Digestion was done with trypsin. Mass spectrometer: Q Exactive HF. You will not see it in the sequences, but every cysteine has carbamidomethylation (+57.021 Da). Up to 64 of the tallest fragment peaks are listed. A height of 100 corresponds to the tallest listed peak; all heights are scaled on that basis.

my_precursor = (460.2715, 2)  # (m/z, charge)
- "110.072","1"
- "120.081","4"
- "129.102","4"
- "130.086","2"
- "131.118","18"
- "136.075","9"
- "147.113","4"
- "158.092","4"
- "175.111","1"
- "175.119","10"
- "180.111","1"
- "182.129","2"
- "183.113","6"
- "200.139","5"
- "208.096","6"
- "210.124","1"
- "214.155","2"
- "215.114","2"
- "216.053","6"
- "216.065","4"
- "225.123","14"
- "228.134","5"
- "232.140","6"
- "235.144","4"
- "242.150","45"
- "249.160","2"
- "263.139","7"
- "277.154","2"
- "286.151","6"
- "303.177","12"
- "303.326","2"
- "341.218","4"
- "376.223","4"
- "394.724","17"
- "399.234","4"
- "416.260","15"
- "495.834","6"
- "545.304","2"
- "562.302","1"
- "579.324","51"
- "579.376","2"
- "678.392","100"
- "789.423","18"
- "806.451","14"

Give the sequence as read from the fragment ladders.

Precursor m/z 460.2715 at 2+ works out to 918.528 Da neutral mass.

Reading from the C-terminal end, the y series starts at water plus a proton (19.018):
y1 175.119: +156.101 = R
y2 232.140: +57.021 = G
y3 303.177: +71.037 = A
y4 416.260: +113.083 = L/I
y5 579.324: +163.064 = Y
y6 678.392: +99.068 = V
y7 806.451: +128.059 = Q
MH+ minus the last y ion: 113.08 = L/I

b-ion ladder, read starting at the N-terminus, from a single proton (1.007):
b2 242.150: +241.143 = a gap that fits L/I + Q (order open)
b3 341.218: +99.068 = V

Answer: the peptide is IQVYLAGR, with calculated mass 918.529 Da. Caveat: nothing in these steps tells L from I.

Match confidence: 99%
Fragment matches: {"y_1": 175.12, "y_2": 232.14, "y_3": 303.18, "y_4": 416.26, "y_5": 579.32, "y_6": 678.39, "y_7": 806.45, "b_2": 242.15, "b_3": 341.22, "y_1-NH3": 158.09, "y_2-NH3": 215.11, "y_3-NH3": 286.15, "y_4-NH3": 399.23, "y_5-NH3": 562.30, "y_7-NH3": 789.42, "b_2-NH3": 225.12, "a_2": 214.16, "QV-CO internal": 200.14, "QV internal": 228.13, "VY-CO internal": 235.14, "YL-CO internal": 249.16, "VY internal": 263.14, "YL internal": 277.15, "VYL internal": 376.22, "imm Y": 136.08}